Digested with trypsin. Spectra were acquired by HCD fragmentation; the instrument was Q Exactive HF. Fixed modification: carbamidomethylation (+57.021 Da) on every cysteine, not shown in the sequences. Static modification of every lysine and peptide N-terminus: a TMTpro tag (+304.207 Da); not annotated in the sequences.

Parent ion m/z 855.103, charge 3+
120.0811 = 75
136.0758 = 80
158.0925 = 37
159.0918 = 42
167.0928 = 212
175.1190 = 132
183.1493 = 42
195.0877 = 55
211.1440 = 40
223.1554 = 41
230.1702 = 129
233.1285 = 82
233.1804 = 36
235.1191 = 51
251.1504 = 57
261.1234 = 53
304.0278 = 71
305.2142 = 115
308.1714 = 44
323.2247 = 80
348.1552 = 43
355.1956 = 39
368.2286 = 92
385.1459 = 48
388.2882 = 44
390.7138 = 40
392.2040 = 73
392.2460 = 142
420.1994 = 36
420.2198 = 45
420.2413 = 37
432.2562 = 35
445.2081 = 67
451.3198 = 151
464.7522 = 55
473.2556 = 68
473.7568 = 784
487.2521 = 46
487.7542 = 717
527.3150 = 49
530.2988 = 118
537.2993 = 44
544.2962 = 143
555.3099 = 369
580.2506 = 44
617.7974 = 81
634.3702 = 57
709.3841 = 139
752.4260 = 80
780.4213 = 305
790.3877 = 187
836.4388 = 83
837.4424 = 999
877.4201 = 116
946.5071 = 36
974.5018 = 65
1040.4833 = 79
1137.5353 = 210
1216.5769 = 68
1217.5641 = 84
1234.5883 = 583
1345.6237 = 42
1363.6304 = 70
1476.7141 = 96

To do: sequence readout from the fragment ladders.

The neutral mass of the precursor (m/z 855.103, 3+) is 2562.287 Da.

y series, reading in from the C-terminus, initial value water plus a proton (19.018):
y1 175.1190: +156.1012 = R
y 420.2198: +245.1008 = tentatively M + N, order unknown
y 580.2506: +160.0308 = C(+57.02)
y 790.3877: +210.1371 = tentatively L/I + P, order unknown
y 877.4201: +87.0324 = S
y 1040.4833: +163.0632 = Y
y 1137.5353: +97.0520 = P
y 1234.5883: +97.0530 = P
y 1363.6304: +129.0421 = E
y 1476.7141: +113.0837 = L/I
Between the last y ion and the whole peptide (MH+): 1086.58 = an unread stretch

The b ions, taken from the N-terminus, build up from a proton (1.007):
b1 392.2460: +391.2387 = S with the terminal +304.21
b2 555.3099: +163.0639 = Y
b4 709.3841: +154.0742 = tentatively G + P, order unknown
b5 780.4213: +71.0372 = A
b6 837.4424: +57.0211 = G
b7 974.5018: +137.0594 = H

Joining the ladders at b 974.5018 and y 1476.7141: 113.09 = L/I

From these steps alone: SY[154.0742]AGHLLEPPYS[210.1371]C[245.1008]R. L = Leu or Ile.

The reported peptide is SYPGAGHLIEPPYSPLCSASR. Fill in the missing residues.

154.0742 = PG (calculated 154.074)
210.1371 = PL (calculated 210.137)
245.1008 = SAS (calculated 245.101)
Calculated mass 2562.286 Da; observed 2562.287 Da.

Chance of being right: 99%
Peak assignments:
175.12  y1
420.22  y4
580.25  y5
790.39  y7
877.42  y8
1040.48  y9
1137.54  y10
1234.59  y11
617.80  y11(2+)
1363.63  y12
1476.71  y13
392.25  b1
555.31  b2
709.38  b4
780.42  b5
837.44  b6
974.50  b7
487.75  b7(2+)
544.30  b8(2+)
158.09  y1-NH3
1216.58  y11-H2O
1217.56  y11-NH3
1345.62  y12-H2O
537.30  b2-H2O
527.32  a2
752.43  a5
946.51  a7
167.09  GH-CO internal
183.15  PL-CO internal
195.09  GH internal
211.14  PL internal
223.16  HL-CO internal
233.13  YP-CO internal
251.15  HL internal
261.12  YP internal
308.17  GHL internal
348.16  PYS internal
420.20  PGAGH internal
445.21  PPYS internal
136.08  imm Y
305.21  tag ion